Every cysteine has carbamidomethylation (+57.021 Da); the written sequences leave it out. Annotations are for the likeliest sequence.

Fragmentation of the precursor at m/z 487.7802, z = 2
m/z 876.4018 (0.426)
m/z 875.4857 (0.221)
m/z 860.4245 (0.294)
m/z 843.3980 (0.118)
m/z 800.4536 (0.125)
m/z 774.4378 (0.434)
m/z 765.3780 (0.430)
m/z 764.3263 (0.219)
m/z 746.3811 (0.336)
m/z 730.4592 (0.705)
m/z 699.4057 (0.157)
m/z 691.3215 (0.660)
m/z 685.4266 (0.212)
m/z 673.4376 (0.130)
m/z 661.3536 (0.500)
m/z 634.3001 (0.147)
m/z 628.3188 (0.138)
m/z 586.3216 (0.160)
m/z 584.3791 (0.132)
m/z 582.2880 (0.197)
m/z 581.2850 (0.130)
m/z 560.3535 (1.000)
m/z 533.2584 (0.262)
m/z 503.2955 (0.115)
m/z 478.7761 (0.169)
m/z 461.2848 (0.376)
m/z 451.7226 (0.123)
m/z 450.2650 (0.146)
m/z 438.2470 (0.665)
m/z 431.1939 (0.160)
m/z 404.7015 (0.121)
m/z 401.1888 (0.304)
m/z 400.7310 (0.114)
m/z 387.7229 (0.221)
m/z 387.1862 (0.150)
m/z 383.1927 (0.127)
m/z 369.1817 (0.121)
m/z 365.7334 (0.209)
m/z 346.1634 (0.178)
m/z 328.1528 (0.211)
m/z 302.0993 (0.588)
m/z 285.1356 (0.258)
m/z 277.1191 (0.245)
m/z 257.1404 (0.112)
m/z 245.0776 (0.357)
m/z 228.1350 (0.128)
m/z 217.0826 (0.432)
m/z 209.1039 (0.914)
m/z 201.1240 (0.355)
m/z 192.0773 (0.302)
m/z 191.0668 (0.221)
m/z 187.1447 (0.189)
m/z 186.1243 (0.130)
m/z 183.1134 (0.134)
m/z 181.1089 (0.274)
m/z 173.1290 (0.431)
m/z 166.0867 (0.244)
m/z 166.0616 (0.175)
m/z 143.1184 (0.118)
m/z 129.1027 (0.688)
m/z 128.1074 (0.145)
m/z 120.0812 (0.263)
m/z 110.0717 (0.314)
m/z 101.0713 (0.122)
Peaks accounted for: 191.07 y2, 533.26 y5, 661.35 y6, 774.44 y7, 387.72 y7(2+), 875.49 y8, 438.25 y8(2+), 201.12 b2, 685.43 b6, 450.27 b8(2+), 183.11 b2-H2O, 173.13 a2, 478.78 precursor-H2O(2+)
Ranked matches:
1) VTIKKDVDG, probability 99%
Modified residues: none
Precursor mass error: +1.5 ppm
Explained intensity: 22%
Bonds covered: 7 of 8
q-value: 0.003
From protein: Keratin, type II cytoskeletal 1 (KRT1, P04264)
Position in protein: 285-293
Stretches of unproven order: K5-D6

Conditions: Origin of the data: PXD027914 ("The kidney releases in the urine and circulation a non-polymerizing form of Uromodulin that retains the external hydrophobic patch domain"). The sample is from Homo sapiens. Conditions of this sample: method: Orbitrap Fusion Lumos, chymotrypsin digest, EThcD. Proteins were cut into peptides with chymotrypsin. The fragments were produced by HCD.